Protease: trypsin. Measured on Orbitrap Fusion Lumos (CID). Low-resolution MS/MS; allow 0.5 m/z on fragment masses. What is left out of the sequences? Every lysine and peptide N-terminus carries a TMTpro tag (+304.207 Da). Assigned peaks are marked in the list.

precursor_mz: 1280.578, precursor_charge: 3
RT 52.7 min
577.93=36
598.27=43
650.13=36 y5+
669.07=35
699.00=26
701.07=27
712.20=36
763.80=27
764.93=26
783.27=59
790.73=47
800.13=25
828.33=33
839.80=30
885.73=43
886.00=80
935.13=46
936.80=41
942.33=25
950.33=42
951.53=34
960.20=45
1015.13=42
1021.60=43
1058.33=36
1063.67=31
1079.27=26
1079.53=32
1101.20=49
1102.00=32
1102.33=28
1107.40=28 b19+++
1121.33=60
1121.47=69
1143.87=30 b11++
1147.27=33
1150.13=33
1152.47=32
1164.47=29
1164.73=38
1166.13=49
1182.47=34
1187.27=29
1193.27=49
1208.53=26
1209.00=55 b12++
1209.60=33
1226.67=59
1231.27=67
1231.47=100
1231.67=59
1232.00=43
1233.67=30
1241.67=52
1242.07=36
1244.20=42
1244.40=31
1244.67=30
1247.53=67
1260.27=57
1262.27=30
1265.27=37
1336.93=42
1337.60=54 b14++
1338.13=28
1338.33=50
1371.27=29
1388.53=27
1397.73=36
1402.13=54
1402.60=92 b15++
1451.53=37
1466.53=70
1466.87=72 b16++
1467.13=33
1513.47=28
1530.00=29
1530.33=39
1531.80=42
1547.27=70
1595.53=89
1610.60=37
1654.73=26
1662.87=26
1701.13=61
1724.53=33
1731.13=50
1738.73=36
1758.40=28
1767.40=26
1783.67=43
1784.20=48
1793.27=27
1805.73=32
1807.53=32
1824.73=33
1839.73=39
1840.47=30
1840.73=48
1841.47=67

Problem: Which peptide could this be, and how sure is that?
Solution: KKVEEEDEEEEEEEEEEEEEEDE
Match confidence: 99%

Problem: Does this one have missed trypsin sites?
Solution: 2: after K1 and K2.